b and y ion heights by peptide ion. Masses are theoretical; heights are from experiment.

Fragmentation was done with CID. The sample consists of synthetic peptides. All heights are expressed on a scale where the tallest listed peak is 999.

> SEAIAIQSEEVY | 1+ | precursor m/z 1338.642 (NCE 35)
472.240   20 b5
585.324   40 b6
713.383   60 b7
754.325   60 y6
800.415   30 b8
867.409   30 y7
929.457   100 b9
938.447   20 y8
1051.531   10 y9
1058.500   300 b10
1122.568   40 y10
1157.568   999 b11

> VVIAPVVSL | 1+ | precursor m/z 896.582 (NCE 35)
312.228   20 b3
318.202   10 y3
383.265   220 b4
480.318   100 b5
514.324   899 y5
579.386   410 b6
585.361   310 y6
678.455   999 b7
698.445   180 y7
765.487   599 b8
797.513   260 y8

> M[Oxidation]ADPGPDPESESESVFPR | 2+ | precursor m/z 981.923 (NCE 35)
334.107   10 b3
419.240   70 y3
488.181   10 b5
605.341   40 y5
700.261   40 b7
734.383   10 y6
738.336   10 y13^2
766.847   20 y14^2
815.373   999 y15^2
821.415   40 y7
872.887   150 y16^2
908.405   20 y17^2
926.356   30 b9
950.458   50 y8
1037.490   50 y9
1142.431   20 b11
1229.463   10 b12
1263.585   240 y11
1358.505   20 b13
1475.665   50 y13
1532.686   20 y14
1544.606   70 b15
1629.739   80 y15
1691.674   50 b16

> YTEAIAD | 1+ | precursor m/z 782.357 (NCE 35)
265.118   40 b2
318.166   20 y3
389.203   10 y4
394.161   40 b3
465.198   390 b4
518.246   90 y5
578.282   999 b5
619.293   10 y6
649.319   729 b6

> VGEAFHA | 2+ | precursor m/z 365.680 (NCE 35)
157.097   450 b2
227.114   70 y2
286.140   230 b3
287.635   130 y5^2
316.145   10 y6^2
321.156   210 b6^2
357.177   450 b4
374.182   160 y3
445.219   480 y4
504.245   30 b5
574.262   889 y5
631.283   999 y6
641.304   30 b6